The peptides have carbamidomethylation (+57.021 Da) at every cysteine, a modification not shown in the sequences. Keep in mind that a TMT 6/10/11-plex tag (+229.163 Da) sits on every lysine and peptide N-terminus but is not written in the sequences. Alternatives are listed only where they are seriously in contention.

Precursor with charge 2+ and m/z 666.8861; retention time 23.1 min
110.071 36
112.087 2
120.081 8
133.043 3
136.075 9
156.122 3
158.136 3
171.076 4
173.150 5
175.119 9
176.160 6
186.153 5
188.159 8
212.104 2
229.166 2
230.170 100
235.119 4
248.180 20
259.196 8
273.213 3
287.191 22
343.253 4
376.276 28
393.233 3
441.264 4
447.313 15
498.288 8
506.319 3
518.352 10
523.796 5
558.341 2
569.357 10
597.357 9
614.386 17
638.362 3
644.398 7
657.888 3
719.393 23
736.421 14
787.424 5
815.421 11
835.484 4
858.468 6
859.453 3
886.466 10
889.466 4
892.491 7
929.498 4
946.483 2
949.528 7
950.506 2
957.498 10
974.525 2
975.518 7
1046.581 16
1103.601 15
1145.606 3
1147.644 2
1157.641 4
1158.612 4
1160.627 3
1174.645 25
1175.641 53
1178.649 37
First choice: GPGGVW(+31.99)AAK
Confidence: very likely
Modifications: dioxidation on W6; Monoisotopic mass: 1331.7603 Da; Mass error: -2.0 ppm; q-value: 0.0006; From protein: Serum amyloid A-4 protein (SAA4, P35542); Location: 66-74
Peak annotations:
376.276 → y1
447.313 → y2
518.352 → y3
736.421 → y4
835.484 → y5
949.528 → y7
1046.581 → y8
523.796 → y8++
287.191 → b1
441.264 → b3
498.288 → b4
597.357 → b5
815.421 → b6
886.466 → b7
957.498 → b8
719.393 → y4-NH3
259.196 → a1
569.357 → a5
787.424 → a6
858.468 → a7
929.498 → a8
657.888 → precursor-H2O++
212.104 → internal PGG
230.170 → cleaved tag

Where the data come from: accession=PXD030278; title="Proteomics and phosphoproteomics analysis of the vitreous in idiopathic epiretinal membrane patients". Source species: Homo sapiens. The sample: material: vitreous humor. The digestion used trypsin. Fragmentation was carried out by HCD, with Orbitrap Exploris 480 as the instrument.